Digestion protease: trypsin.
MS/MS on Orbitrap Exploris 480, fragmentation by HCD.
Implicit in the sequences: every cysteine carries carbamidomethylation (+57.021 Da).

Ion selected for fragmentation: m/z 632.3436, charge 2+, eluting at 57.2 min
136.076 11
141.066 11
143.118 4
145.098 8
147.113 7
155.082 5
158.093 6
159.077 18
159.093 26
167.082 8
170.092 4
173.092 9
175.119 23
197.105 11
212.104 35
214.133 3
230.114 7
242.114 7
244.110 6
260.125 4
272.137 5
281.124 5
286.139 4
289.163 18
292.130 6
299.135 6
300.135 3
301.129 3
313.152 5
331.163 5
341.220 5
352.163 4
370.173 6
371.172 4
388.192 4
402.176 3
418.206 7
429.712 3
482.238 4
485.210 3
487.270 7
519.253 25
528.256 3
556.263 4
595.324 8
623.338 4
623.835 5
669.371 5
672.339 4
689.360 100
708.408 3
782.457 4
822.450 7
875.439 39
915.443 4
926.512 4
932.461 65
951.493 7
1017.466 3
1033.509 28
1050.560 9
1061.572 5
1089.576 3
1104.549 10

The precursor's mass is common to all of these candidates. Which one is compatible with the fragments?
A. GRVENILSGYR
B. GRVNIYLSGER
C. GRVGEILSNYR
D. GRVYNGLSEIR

Best fit: A

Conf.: 0.99
Ions assigned: y1 (175.119), y4 (482.238), y5 (595.324), y6 (708.408), y7 (822.450), y8 (951.493), y9 (1050.560), b2 (214.133), b6 (669.371), b7 (782.457), b9 (926.512), b10 (1089.576), y1-NH3 (158.093), y5-H2O^2 (289.163), b2-NH3 (197.105), precursor-H2O^2 (623.338), precursor-NH3^2 (623.835), int. NIL (341.220), imm Y (136.076)
Looks chimeric with: ASATGWGLTENR, 2+, precursor 631.81. Ions: b2 (159.077), b3 (230.114), b4 (331.163), y3 (418.206), y4 (519.253), y6 (689.360), y7 (875.439), y8 (932.461), y9 (1033.509), y10 (1104.549)